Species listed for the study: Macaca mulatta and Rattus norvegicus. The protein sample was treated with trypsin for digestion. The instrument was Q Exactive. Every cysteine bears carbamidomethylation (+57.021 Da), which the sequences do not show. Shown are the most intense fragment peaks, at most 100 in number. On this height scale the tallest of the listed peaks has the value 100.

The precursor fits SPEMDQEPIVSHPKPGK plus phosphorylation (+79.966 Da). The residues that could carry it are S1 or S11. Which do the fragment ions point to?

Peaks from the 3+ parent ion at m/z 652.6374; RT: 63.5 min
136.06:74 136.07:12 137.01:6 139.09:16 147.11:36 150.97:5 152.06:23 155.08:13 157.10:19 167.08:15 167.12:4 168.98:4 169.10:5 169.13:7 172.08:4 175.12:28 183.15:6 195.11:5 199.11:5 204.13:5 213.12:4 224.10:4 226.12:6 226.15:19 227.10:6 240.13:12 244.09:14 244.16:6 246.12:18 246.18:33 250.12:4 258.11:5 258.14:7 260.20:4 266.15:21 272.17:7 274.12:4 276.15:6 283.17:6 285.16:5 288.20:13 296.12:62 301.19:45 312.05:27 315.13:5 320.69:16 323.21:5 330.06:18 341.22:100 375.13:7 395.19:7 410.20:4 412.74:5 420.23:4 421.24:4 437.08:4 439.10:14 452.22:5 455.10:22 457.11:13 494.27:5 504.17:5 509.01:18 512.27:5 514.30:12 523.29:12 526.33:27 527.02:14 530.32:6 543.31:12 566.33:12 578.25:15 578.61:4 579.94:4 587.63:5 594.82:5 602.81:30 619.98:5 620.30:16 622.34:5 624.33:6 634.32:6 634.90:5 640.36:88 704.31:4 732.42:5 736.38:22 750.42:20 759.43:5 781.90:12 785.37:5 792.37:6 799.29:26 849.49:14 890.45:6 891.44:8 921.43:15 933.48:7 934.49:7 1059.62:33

The modification is placed on S1, which gives S(+79.97)PEMDQEPIVSHPKPGK. ion(s): y7+ at 750.42, y8+ at 849.49 and y10+ at 1059.62 | fits: S1 | does not fit: S11.

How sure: near certain, 99%
Marked peaks:
y1+ 147.11
b2-H3PO4+ 167.08
y2+ 204.13
y3-H2O+ 283.17
b3-H3PO4+ 296.12
y3+ 301.19
internal PKP 323.21
internal MDQ 375.13
y5+ 526.33
y10++ 530.32
parent-H3PO4+++ 619.98
y7-H2O+ 732.42
y7+ 750.42
y14++ 781.90
b7-H3PO4+ 799.29
y8+ 849.49
y10+ 1059.62